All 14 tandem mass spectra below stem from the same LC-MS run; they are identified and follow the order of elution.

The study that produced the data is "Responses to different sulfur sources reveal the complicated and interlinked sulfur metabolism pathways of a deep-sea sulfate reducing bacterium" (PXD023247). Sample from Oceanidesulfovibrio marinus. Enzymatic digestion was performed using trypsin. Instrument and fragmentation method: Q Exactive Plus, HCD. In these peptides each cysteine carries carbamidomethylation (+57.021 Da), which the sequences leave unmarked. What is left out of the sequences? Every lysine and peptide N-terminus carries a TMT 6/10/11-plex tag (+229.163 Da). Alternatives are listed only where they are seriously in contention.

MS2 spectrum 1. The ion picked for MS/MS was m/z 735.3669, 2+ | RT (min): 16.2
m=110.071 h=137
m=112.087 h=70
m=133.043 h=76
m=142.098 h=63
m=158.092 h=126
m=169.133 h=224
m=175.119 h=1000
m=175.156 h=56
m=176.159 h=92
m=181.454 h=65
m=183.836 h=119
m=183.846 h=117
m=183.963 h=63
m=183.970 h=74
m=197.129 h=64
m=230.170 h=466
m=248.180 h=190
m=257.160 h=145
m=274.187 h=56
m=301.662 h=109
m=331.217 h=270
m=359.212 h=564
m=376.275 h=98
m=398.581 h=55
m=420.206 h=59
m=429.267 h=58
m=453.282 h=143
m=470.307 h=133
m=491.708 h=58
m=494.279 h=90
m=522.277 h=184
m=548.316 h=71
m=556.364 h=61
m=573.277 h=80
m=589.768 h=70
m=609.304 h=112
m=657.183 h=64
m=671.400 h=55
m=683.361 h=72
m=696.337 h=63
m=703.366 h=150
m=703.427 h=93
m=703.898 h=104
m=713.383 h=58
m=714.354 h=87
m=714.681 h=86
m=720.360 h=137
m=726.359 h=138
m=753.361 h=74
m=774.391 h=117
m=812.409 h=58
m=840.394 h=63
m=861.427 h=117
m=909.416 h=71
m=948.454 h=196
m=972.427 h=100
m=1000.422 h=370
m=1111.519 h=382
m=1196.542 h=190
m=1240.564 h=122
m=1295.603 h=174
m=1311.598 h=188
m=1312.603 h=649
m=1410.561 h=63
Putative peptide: EYSSGSCPVVR
Certainty: 99%
Interpreted peaks: 175.119 [y1], 359.212 [b1], 230.170 [whole tag], 1111.519 [y10], 1000.422 [b7], 331.217 [a1], 169.133 [int(PV-CO)], 948.454 [y9], 1196.542 [b9], 522.277 [b2], 1295.603 [b10], 257.160 [y2-NH3], 453.282 [y4-NH3], 726.359 [prec-H2O^2+], 470.307 [y4], 158.092 [y1-NH3], 861.427 [y8], 774.391 [y7], 609.304 [b3], 972.427 [a7], 494.279 [a2], 133.043 [C(cam) immonium], 753.361 [b5], 112.087 [R-NH3 immonium], 197.129 [int(PV)], 696.337 [b4], 840.394 [b6], 274.187 [y2]

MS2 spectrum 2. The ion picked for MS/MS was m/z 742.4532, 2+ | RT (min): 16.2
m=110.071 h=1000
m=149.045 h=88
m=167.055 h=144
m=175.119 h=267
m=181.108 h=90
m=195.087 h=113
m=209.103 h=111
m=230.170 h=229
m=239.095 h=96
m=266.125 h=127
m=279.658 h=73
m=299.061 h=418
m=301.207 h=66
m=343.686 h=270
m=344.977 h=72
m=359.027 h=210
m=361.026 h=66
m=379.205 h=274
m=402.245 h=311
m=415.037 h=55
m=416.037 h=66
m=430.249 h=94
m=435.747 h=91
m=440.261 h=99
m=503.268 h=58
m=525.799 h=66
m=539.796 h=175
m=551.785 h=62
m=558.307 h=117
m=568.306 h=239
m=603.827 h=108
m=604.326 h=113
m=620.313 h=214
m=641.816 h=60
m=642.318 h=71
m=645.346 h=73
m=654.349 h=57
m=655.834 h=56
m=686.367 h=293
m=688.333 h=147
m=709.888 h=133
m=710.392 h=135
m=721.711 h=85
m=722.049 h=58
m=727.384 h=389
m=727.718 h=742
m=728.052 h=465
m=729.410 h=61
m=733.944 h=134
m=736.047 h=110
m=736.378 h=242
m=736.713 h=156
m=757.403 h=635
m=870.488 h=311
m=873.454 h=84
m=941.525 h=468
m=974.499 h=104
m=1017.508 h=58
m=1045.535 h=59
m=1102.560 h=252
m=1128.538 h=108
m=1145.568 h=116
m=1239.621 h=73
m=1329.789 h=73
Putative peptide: SGEIAKPPAR
Certainty: 90%
Interpreted peaks: 175.119 [y1], 230.170 [whole tag], 733.944 [prec-NH3^2+], 440.261 [y4], 503.268 [b3]

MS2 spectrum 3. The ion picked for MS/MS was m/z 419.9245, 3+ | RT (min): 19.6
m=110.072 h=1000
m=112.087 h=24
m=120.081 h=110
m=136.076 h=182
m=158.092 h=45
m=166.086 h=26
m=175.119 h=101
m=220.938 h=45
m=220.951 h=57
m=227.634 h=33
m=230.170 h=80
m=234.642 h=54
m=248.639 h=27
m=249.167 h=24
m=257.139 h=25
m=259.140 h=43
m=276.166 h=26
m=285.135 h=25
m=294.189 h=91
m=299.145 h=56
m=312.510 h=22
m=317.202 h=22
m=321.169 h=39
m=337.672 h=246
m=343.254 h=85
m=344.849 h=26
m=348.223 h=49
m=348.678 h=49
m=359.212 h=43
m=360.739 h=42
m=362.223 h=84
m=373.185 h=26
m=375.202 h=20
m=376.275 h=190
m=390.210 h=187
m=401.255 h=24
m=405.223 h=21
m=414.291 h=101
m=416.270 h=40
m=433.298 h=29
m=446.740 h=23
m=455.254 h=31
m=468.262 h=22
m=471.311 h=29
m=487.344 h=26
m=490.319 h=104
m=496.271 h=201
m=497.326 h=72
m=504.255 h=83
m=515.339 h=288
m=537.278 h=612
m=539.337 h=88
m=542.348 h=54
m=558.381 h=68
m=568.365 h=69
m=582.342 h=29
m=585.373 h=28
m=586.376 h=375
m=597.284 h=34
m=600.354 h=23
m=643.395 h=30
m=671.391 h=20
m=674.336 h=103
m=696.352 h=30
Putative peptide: SVPSAPGGK
Certainty: 90%
Interpreted peaks: 376.275 [y1], 490.319 [y3], 294.189 [y4^2+], 230.170 [whole tag], 416.270 [b2], 643.395 [a5], 582.342 [b4-H2O], 433.298 [y2], 600.354 [b4], 317.202 [b1], 671.391 [b5]
Likely also present: LATAHFNTR, 3+, precursor 420.57. Ions: 175.119 [y1], 276.166 [y2], 390.210 [y3], 414.291 [b2], 515.339 [b3], 537.278 [y4], 586.376 [b4], 674.336 [y5]

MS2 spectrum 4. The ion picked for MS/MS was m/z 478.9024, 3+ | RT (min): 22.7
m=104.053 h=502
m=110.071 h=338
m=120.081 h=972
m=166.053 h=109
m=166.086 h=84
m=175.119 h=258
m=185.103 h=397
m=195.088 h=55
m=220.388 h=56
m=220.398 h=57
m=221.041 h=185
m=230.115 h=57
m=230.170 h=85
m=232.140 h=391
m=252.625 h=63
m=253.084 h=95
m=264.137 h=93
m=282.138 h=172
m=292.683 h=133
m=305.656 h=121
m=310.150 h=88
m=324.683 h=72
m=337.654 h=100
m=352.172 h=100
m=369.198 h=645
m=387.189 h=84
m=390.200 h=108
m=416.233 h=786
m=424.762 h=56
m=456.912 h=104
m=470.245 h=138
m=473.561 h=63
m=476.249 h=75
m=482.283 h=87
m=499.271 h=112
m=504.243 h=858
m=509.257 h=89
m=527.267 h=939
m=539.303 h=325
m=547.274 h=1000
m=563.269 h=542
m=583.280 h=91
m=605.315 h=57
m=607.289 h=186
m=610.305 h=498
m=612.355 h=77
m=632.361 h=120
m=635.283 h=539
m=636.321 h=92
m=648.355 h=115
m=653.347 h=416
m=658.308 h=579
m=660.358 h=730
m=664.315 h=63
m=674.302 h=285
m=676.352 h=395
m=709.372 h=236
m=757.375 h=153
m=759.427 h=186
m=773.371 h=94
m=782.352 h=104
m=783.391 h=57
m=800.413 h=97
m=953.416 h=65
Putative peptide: CNMFNGLHGR
Certainty: 99%
Interpreted peaks: 120.081 [F immonium], 504.243 [b2], 369.198 [y3], 635.283 [b3], 104.053 [M immonium], 653.347 [y6], 185.103 [y3^2+], 232.140 [y2], 110.071 [H immonium], 539.303 [y5], 175.119 [y1], 607.289 [a3], 390.200 [b1], 782.352 [b4], 352.172 [y3-NH3], 800.413 [y7], 636.321 [y6-NH3], 482.283 [y4], 230.170 [whole tag], 476.249 [a2], 953.416 [b6], 783.391 [y7-NH3], 195.088 [int(HG)]
Likely also present: ADMIVM[Oxidation]GTHGR, 3+, precursor 478.24. Ions: 416.233 [b2], 470.245 [y4], 527.267 [y5], 547.274 [b3], 660.358 [b4], 674.302 [y6], 759.427 [b5], 773.371 [y7]

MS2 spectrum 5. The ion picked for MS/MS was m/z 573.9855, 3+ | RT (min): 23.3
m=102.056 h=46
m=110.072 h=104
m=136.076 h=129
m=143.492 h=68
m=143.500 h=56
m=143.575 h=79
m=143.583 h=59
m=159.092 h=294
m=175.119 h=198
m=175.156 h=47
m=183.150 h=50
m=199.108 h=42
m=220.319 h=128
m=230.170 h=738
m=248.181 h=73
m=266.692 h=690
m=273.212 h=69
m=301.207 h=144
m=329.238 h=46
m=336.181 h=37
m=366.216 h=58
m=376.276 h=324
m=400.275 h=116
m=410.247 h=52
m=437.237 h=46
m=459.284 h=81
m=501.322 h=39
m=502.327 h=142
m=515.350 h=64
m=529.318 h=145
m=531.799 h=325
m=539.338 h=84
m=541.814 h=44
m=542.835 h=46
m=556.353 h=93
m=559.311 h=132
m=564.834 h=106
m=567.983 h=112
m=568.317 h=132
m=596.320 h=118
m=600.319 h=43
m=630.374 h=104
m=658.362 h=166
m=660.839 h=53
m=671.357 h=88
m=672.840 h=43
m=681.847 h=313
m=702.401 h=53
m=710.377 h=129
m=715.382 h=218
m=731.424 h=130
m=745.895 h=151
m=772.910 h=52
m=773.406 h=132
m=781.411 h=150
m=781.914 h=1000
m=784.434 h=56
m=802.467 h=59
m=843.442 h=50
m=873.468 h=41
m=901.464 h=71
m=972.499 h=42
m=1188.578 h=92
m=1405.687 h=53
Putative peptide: AVEEGWATDRK
Certainty: 99%
Interpreted peaks: 230.170 [whole tag], 266.692 [y2^2+], 531.799 [y7^2+], 376.276 [y1], 159.092 [W immonium], 715.382 [b5], 658.362 [b4], 529.318 [b3], 301.207 [b1], 568.317 [prec-H2O^3+ 13C], 731.424 [y4-NH3], 710.377 [y10^2+], 596.320 [y8^2+], 400.275 [b2], 567.983 [prec-H2O^3+], 630.374 [y3-NH3], 1188.578 [b9], 901.464 [b6], 273.212 [a1], 515.350 [y2-NH3], 802.467 [y5-NH3], 366.216 [y4-NH3^2+], 660.839 [y9^2+], 410.247 [y5^2+], 102.056 [E immonium], 672.840 [b10^2+], 972.499 [b7], 873.468 [a6], 501.322 [a3]

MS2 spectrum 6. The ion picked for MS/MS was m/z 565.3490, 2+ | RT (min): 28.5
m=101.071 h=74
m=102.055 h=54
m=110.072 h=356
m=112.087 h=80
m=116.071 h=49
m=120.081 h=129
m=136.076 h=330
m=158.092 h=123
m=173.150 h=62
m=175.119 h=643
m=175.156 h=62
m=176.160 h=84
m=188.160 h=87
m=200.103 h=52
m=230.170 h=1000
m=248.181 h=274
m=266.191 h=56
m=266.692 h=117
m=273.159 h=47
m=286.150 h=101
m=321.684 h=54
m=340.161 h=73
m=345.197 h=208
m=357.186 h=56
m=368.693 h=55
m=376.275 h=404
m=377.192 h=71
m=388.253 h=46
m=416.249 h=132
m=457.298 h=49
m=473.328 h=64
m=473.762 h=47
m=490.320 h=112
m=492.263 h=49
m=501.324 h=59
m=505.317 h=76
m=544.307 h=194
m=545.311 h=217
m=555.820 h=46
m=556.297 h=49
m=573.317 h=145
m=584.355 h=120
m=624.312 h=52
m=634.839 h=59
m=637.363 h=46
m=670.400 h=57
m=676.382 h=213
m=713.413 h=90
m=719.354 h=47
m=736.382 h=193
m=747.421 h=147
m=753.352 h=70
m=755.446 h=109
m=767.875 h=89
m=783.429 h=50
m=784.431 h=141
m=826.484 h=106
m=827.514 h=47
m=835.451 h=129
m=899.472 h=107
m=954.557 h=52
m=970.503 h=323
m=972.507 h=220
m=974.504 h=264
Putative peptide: GGILSVAQR
Certainty: 90%
Interpreted peaks: 230.170 [whole tag], 175.119 [y1], 158.092 [y1-NH3], 826.484 [y8-NH3], 286.150 [y2-NH3], 112.087 [R-NH3 immonium], 101.071 [Q immonium], 357.186 [y3-NH3], 457.298 [b3], 827.514 [b7]

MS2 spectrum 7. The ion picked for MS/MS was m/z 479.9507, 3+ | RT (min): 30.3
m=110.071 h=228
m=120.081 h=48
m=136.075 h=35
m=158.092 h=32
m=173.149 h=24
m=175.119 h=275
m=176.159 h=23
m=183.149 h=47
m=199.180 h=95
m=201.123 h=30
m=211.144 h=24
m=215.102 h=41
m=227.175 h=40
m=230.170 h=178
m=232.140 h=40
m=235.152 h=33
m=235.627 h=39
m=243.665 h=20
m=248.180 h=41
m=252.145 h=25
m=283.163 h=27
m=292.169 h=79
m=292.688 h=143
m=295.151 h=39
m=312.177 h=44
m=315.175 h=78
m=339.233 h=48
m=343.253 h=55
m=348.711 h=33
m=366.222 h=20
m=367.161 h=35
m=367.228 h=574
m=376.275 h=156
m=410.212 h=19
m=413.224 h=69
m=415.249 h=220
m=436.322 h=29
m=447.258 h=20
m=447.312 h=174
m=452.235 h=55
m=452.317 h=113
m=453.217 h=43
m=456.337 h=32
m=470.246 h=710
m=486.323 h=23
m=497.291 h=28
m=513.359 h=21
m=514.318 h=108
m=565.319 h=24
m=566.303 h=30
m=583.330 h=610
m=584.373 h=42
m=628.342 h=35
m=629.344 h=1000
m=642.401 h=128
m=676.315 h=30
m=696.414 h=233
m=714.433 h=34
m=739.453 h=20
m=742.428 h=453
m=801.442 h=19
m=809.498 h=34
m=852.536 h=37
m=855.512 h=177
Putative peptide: GQVDILIGTHR
Certainty: 99%
Interpreted peaks: 629.344 [b4], 470.246 [y4], 583.330 [y5], 742.428 [b5], 175.119 [y1], 696.414 [y6], 110.071 [H immonium], 415.249 [b2], 230.170 [whole tag], 855.512 [b6], 514.318 [b3], 199.180 [int(IL-CO)], 292.169 [y5^2+], 413.224 [y3], 452.235 [y4-H2O], 312.177 [y2], 453.217 [y4-NH3], 215.102 [int(VD)], 227.175 [int(IL)], 295.151 [y2-NH3], 235.627 [y4^2+], 714.433 [a5], 809.498 [y7], 348.711 [y6^2+], 158.092 [y1-NH3], 566.303 [y5-NH3], 497.291 [b3-NH3], 283.163 [y5-H2O^2+], 565.319 [y5-H2O], 486.323 [a3]

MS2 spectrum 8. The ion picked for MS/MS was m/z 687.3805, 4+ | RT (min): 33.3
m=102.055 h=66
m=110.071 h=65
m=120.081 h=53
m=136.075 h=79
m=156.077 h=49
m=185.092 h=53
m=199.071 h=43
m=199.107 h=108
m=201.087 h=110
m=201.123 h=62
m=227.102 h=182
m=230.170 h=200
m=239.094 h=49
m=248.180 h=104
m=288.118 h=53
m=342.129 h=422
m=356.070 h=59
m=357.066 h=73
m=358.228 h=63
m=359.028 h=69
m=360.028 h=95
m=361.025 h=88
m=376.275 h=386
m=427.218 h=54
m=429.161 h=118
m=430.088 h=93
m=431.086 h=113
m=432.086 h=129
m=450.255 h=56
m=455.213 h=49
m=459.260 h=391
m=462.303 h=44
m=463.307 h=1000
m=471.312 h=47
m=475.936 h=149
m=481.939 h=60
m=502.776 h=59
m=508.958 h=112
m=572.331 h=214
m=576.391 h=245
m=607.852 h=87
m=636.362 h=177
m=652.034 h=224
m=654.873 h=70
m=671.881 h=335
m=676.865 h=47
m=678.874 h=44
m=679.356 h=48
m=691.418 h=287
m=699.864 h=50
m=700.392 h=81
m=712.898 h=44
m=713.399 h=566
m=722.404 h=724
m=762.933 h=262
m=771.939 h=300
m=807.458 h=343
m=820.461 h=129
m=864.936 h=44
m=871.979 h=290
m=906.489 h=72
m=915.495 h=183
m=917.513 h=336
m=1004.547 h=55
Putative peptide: CKPLADAGATVAESPEDISK
Certainty: 99%
Interpreted peaks: 463.307 [y2], 722.404 [b10^2+], 713.399 [b10-H2O^2+], 342.129 [int(PED)], 459.260 [y6^2+], 376.275 [y1], 807.458 [b12^2+], 917.513 [y6], 671.881 [b9^2+], 771.939 [b11^2+], 871.979 [b13^2+], 691.418 [y4], 762.933 [b11-H2O^2+], 576.391 [y3], 572.331 [b6^2+], 230.170 [whole tag], 915.495 [b14^2+], 227.102 [int(PE)], 636.362 [b8^2+], 820.461 [y5], 429.161 [int(SPED)], 201.087 [int(AE)], 199.107 [int(PE-CO)], 607.852 [b7^2+], 906.489 [b14-H2O^2+], 102.055 [E immonium], 201.123 [int(TV)], 502.776 [y7^2+], 450.255 [y6-H2O^2+], 1004.547 [y7], 288.118 [int(AES)], 185.092 [int(SP)], 455.213 [int(PEDI)]

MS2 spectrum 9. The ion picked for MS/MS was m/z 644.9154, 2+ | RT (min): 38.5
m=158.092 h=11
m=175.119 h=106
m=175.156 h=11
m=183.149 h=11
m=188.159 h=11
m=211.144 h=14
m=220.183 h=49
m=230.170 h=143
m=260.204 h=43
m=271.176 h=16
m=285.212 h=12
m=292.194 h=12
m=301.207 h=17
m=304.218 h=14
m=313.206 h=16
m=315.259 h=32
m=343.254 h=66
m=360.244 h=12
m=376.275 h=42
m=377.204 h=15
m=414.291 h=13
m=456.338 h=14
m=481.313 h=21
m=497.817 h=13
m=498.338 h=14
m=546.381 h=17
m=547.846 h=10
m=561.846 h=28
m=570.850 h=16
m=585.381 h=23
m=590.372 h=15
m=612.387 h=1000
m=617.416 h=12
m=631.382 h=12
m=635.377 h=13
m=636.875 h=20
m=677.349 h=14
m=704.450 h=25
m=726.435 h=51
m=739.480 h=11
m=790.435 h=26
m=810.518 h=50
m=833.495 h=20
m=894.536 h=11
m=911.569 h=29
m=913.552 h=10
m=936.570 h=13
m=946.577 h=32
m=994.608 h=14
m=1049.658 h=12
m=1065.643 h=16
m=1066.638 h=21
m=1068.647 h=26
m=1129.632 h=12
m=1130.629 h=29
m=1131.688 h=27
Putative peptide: ILESAGLK
Certainty: 90%
Interpreted peaks: 230.170 [whole tag], 343.254 [b1], 376.275 [y1], 946.577 [y7], 315.259 [a1], 704.450 [y5], 585.381 [b3], 833.495 [y6], 546.381 [y3], 456.338 [b2], 617.416 [y4], 913.552 [b7]

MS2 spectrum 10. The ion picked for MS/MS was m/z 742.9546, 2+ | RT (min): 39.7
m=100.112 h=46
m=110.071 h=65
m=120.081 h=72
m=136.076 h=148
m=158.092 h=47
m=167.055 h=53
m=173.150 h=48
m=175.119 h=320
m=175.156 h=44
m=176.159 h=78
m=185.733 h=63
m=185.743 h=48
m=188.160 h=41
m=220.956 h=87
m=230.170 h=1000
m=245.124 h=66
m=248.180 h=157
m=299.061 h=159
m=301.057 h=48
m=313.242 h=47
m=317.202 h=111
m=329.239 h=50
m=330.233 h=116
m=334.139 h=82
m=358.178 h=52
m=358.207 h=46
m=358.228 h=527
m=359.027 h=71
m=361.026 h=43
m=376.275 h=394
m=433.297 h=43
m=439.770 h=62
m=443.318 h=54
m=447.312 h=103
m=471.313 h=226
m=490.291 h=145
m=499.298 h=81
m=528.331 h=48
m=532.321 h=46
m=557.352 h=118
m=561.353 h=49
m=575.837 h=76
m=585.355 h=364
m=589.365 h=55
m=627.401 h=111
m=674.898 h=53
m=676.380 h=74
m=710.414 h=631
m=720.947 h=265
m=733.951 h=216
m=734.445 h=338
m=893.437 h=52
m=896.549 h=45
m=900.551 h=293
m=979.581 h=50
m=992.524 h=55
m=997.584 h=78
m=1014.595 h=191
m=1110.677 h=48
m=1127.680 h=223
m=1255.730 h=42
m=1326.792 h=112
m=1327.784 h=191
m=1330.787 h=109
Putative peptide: QLNPTITIISR
Certainty: 99%
Interpreted peaks: 230.170 [whole tag], 358.228 [b1], 585.355 [b3], 734.445 [prec-NH3^2+], 175.119 [y1], 900.551 [y8], 471.313 [b2], 1127.680 [y10], 733.951 [prec-H2O^2+], 1014.595 [y9], 330.233 [a1], 997.584 [b7], 245.124 [y2-NH3], 589.365 [y5], 443.318 [a2], 979.581 [b7-H2O], 1110.677 [b8], 158.092 [y1-NH3], 358.207 [y3-NH3]

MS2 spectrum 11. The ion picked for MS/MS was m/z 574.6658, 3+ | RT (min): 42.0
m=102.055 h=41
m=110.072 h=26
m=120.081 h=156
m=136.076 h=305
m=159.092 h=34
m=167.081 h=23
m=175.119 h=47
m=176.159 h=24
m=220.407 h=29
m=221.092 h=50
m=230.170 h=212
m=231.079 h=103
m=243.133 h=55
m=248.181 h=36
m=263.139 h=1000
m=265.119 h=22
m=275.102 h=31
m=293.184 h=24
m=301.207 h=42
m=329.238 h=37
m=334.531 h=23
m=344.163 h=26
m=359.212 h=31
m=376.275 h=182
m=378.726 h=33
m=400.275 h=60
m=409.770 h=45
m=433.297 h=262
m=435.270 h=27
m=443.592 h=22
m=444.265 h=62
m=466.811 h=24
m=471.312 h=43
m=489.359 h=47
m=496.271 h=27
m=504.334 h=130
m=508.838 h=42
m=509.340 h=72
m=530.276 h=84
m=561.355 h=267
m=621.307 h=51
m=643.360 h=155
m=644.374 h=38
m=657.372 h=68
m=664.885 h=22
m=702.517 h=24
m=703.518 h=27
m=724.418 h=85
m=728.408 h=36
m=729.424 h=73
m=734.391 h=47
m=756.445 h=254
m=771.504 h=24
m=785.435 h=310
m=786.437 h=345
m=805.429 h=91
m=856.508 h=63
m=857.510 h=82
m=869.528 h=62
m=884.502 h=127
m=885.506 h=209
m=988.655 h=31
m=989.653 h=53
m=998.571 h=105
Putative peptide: GQDLLLEYGAGK
Certainty: 99%
Interpreted peaks: 136.076 [Y immonium], 561.355 [y4], 433.297 [y2], 756.445 [b5], 230.170 [whole tag], 376.275 [y1], 643.360 [b4], 504.334 [y3], 998.571 [b7], 724.418 [y5], 530.276 [b3], 869.528 [b6], 102.055 [E immonium]

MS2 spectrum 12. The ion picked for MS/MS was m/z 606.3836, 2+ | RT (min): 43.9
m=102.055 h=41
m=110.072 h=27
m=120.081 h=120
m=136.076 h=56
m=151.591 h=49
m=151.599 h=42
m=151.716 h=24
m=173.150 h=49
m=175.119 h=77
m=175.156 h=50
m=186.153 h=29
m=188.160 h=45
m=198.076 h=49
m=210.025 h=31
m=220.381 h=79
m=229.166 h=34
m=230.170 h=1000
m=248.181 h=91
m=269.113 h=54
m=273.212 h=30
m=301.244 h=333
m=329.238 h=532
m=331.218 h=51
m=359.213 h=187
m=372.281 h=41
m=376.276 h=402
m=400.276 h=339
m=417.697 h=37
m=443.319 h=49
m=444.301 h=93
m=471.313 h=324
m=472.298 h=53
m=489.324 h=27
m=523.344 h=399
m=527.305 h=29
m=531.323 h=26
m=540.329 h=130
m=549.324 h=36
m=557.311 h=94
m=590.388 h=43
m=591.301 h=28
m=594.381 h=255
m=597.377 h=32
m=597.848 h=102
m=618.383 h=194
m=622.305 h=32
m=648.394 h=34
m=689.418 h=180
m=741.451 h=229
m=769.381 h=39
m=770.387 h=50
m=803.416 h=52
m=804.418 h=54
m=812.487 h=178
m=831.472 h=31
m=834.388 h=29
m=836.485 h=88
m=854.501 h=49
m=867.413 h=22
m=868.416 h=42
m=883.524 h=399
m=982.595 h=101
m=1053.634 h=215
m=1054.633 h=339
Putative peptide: VAAFAFK
Certainty: 99%
Interpreted peaks: 230.170 [whole tag], 329.238 [b1], 376.276 [y1], 523.344 [y2], 883.524 [y6], 400.276 [b2], 301.244 [a1], 471.313 [b3], 594.381 [y3], 741.451 [y4], 618.383 [b4], 689.418 [b5], 812.487 [y5], 120.081 [F immonium], 836.485 [b6], 443.319 [a3], 590.388 [a4], 372.281 [a2], 597.377 [prec-H2O^2+]

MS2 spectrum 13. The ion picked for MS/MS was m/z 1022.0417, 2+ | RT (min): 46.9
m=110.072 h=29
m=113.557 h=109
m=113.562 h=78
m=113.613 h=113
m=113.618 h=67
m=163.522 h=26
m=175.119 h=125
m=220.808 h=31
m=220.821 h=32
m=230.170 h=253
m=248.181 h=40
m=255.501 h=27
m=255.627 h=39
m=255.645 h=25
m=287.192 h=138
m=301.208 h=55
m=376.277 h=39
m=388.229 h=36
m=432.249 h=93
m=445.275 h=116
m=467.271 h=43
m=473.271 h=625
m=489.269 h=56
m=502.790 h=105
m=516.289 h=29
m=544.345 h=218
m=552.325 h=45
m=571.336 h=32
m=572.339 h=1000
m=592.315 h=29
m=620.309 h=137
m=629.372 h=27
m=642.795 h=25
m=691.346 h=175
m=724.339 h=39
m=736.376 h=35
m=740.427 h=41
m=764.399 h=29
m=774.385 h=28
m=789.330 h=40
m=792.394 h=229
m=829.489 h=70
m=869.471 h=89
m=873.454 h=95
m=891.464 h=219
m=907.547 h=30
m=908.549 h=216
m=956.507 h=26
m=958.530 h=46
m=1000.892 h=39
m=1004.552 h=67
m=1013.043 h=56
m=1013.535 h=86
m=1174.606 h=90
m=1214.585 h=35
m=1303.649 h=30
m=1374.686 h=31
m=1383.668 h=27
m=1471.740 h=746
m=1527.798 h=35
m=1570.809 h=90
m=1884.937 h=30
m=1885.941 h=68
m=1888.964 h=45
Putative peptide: GWVPAESEESLLQAAAR
Certainty: 99%
Interpreted peaks: 572.339 [b3], 1471.740 [y14], 473.271 [b2], 230.170 [whole tag], 544.345 [a3], 287.192 [b1], 175.119 [y1], 445.275 [a2], 1570.809 [y15], 1174.606 [y11], 869.471 [b6], 1013.535 [prec-NH3^2+], 829.489 [y8], 1013.043 [prec-H2O^2+], 958.530 [y9], 740.427 [b5], 388.229 [y4], 1214.585 [b9], 1527.798 [b12], 736.376 [y14^2+], 1374.686 [y13], 1303.649 [y12], 516.289 [y5], 629.372 [y6], 956.507 [b7]

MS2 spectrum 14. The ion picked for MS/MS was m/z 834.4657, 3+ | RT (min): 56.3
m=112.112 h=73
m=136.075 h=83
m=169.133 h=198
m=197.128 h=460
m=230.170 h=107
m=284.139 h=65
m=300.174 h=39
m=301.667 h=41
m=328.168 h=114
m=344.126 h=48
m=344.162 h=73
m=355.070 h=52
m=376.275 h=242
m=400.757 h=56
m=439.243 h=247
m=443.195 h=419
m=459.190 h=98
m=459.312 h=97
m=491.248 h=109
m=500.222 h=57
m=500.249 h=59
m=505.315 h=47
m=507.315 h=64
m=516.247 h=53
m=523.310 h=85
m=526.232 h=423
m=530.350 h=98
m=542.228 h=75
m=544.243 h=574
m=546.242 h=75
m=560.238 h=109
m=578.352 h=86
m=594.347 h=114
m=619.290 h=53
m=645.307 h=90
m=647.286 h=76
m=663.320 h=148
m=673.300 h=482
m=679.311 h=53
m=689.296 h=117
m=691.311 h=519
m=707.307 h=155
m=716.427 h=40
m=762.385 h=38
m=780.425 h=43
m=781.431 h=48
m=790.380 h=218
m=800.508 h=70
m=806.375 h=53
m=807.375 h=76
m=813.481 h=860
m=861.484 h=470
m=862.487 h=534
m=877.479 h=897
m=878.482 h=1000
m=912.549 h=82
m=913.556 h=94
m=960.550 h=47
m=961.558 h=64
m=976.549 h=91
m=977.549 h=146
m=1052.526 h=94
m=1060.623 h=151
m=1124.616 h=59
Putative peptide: AM[Oxidation]ALEYGAIYLPYPVVEK
Certainty: 90%
Interpreted peaks: 376.275 [y1], 1060.623 [y7], 230.170 [whole tag], 1052.526 [b8], 578.352 [y8-H2O^2+], 136.075 [Y immonium], 800.508 [y5], 400.757 [y5^2+], 505.315 [y2], 716.427 [y10-H2O^2+]